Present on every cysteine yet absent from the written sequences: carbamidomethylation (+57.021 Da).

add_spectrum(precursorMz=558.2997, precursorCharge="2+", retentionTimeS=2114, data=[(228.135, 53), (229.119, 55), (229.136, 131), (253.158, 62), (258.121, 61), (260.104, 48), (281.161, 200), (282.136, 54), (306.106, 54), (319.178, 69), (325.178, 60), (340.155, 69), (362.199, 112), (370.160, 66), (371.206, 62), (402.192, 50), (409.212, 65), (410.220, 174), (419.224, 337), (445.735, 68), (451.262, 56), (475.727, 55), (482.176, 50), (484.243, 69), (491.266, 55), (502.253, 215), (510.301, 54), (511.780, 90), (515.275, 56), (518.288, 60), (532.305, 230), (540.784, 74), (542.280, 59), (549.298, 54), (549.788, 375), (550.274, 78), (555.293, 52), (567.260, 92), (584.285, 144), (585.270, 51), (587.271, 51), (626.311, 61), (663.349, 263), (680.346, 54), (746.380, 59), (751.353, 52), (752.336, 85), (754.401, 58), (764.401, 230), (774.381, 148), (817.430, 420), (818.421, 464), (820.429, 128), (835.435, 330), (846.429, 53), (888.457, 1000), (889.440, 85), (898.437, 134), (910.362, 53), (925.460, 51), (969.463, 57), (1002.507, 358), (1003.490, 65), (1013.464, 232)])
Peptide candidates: no reliable match
Precursor neutral mass: 1114.585 Da

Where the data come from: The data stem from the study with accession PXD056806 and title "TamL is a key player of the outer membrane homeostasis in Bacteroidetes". The analysed material came from Flavobacterium johnsoniae. Sample conditions: medium: CYE medium. The protease here was trypsin. Instrument of acquisition: timsTOF Pro.